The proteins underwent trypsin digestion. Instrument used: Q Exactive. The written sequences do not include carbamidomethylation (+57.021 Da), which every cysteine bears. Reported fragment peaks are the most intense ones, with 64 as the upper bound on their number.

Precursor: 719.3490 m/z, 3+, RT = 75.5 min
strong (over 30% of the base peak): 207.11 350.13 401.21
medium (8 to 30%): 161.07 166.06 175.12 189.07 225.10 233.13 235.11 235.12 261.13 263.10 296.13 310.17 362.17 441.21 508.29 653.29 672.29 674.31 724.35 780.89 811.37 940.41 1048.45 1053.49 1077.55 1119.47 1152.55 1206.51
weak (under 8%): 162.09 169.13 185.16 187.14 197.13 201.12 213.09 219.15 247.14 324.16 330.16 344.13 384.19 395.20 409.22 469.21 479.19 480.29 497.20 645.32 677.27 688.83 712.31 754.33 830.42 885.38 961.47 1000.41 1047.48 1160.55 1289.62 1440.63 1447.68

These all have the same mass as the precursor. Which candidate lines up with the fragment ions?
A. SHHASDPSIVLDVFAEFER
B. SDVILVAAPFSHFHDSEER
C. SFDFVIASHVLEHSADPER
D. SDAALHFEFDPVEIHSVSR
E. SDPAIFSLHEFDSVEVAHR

Answer: C
Looking at matched b and y ions, we get 2 for A, 1 for B, 18 for C, 1 for D and 1 for E.

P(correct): 0.99
Peak labels: y3 (401.21), a2 (207.11), b3 (350.13), y9 (1053.49), int. FD (263.10), y1 (175.12), b2 (235.11), int. DFV (362.17), y7 (811.37), y8 (940.41), y14^2+ (780.89), y10 (1152.55), int. SH (225.10), int. ASH (296.13), y6 (674.31), y13^2+ (724.35), a4 (469.21), b4 (497.20), y11^2+ (645.32), int. FV-CO (219.15), y12^2+ (688.83), int. DP (213.09), int. ASHV (395.20), int. FV (247.14), int. SHV (324.16), y15^2+ (830.42), y3-NH3 (384.19), y17^2+ (961.47), b4-H2O (479.19), y11 (1289.62), int. IASH (409.22), y13 (1447.68)
Looks chimeric with: GMLSTLDPHSAYMTPDMYK, charge 3, m/z 719.99; its peaks: b2 (189.07), y2 (310.17), y3 (441.21), y5 (653.29), y7 (885.38), y10 (1206.51)